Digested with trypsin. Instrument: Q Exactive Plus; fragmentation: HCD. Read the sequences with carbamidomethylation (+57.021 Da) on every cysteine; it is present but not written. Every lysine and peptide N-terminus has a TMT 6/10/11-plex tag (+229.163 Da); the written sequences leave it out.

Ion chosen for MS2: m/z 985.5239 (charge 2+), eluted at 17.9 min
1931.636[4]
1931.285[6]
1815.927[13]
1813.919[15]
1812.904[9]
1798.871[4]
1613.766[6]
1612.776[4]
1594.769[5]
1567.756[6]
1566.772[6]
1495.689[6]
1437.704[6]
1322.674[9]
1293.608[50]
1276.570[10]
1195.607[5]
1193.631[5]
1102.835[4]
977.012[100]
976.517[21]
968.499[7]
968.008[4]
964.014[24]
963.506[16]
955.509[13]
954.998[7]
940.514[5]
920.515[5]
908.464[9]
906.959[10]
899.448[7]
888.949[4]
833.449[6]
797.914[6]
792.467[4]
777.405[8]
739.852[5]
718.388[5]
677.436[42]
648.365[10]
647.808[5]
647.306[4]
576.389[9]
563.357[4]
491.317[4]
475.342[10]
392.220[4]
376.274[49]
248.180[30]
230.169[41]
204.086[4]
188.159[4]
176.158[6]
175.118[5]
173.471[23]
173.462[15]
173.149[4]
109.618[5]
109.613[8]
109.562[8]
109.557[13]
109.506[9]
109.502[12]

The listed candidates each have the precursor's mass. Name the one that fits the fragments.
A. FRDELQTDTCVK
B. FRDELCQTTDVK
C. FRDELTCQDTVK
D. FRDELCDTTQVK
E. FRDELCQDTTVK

Candidate E. Per candidate, the matched b and y ions number 9 for A, 11 for B, 10 for C, 10 for D and 15 for E.

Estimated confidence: near certain
Explained peaks: 230.17 = whole tag, 376.27 = y1, 475.34 = y2, 576.39 = y3, 647.31 = b8++, 647.81 = b8++ 13C, 648.37 = b3, 677.44 = y4, 777.41 = b4, 792.47 = y5, 920.52 = y6, 976.52 = prec-H2O++, 977.01 = prec-NH3++, 1193.63 = y8, 1276.57 = b8-NH3, 1293.61 = b8, 1322.67 = y9, 1437.70 = y10, 1495.69 = b10, 1566.77 = a11, 1594.77 = b11